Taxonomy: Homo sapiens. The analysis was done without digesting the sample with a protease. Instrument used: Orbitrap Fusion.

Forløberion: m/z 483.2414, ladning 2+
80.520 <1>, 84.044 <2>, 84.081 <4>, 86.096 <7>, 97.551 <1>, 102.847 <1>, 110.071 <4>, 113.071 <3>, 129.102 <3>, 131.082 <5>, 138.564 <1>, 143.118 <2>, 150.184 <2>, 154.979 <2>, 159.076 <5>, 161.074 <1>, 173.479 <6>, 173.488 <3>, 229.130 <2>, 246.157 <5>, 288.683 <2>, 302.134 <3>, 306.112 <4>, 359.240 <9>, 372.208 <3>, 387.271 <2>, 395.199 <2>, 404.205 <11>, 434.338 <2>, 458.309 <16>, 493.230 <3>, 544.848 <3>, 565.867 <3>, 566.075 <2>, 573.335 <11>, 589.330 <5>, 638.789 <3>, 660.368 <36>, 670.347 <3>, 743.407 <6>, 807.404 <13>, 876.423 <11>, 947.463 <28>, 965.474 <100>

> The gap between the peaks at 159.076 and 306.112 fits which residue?
They sit 147.036 apart, and that matches methionine (M) with oxidation (residue mass 147.035).

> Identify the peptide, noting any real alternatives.
GTM[+15.9949]SDVLRA
Confidence: secure
Alternatives: none found

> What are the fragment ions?
246.16,y2
359.24,y3
458.31,y4
573.34,y5
660.37,y6
807.40,y7
404.21,y7(2+)
159.08,b2
306.11,b3
876.42,b8
229.13,y2-NH3
743.41,y7-CH4SO
372.21,y7-CH4SO(2+)
395.20,y7-H2O(2+)
131.08,a2
965.47,precursor
302.13,internal-SDV
86.10,Imm-L/I

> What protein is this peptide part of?
Piezo-type mechanosensitive ion channel component 1 (PIEZO1, Q92508), residues 1537 to 1545.

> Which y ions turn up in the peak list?
y2, y3, y4, y5, y6 and y7.

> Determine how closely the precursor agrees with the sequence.
Error in ppm: +3.6 (calculated m/z 483.2397).

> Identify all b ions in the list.
b2, b3 and b8.